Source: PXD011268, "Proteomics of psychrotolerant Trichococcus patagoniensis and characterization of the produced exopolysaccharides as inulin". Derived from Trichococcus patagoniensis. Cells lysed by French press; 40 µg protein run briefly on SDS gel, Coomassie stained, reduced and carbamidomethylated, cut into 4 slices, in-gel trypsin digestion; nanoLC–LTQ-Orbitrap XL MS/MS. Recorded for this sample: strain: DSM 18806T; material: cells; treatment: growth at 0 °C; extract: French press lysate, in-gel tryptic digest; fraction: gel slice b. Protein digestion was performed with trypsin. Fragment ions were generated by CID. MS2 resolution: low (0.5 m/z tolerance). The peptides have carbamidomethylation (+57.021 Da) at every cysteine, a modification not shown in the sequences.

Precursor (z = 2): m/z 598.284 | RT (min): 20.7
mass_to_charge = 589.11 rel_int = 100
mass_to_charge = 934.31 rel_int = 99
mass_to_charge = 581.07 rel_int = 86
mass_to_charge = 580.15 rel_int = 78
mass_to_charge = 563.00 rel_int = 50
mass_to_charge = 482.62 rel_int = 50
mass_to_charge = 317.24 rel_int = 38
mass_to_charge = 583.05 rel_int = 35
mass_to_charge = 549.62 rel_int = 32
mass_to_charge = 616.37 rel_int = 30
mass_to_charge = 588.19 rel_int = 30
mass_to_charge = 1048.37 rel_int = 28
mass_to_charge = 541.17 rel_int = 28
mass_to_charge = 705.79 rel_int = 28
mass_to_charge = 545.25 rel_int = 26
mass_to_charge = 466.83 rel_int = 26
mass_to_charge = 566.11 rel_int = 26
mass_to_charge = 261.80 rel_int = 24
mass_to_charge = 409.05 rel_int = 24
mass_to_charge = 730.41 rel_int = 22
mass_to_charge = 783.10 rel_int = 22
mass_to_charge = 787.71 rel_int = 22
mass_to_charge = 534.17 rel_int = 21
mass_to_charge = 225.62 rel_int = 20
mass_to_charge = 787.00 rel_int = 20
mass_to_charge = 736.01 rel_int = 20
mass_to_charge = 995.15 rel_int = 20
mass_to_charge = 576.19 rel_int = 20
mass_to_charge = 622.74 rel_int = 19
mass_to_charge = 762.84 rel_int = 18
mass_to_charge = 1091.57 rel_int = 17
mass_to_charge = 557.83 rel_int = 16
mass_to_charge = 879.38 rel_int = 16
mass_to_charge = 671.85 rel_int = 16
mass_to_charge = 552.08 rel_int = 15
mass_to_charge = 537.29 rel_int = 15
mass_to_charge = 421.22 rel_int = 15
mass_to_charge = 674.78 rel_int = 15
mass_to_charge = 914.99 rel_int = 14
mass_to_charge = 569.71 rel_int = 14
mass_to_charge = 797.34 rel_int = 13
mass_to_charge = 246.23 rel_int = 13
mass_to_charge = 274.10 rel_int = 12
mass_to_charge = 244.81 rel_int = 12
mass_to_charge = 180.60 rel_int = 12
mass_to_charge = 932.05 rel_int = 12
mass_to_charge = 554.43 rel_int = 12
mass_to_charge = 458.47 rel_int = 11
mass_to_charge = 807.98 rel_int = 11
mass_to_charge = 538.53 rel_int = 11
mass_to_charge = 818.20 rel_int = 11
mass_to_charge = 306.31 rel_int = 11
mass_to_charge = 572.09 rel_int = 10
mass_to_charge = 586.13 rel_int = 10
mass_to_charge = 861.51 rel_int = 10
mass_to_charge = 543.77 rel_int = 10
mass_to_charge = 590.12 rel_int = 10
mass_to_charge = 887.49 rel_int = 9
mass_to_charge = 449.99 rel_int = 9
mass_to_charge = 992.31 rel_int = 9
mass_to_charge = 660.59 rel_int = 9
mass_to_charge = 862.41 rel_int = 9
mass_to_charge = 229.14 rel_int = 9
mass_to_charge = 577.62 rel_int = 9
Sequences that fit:
1. NM(+15.99)FGNADLAAR (0.99)
Modifications: oxidation on M2
Molecular formula: C49H78N16O17S
Monoisotopic mass: 1194.5452 Da
Explained intensity: 33%
Bonds covered: 8 of 10
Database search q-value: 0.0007
Explained peaks: 229.14 = y(2)-NH3, 246.23 = y(2), 317.24 = y(3), 409.05 = b(3), 541.17 = y(10)++, 545.25 = y(5), 580.15 = b(5), 589.11 = prec-H2O++, 616.37 = y(6), 730.41 = y(7), 879.38 = b(8), 934.31 = y(9)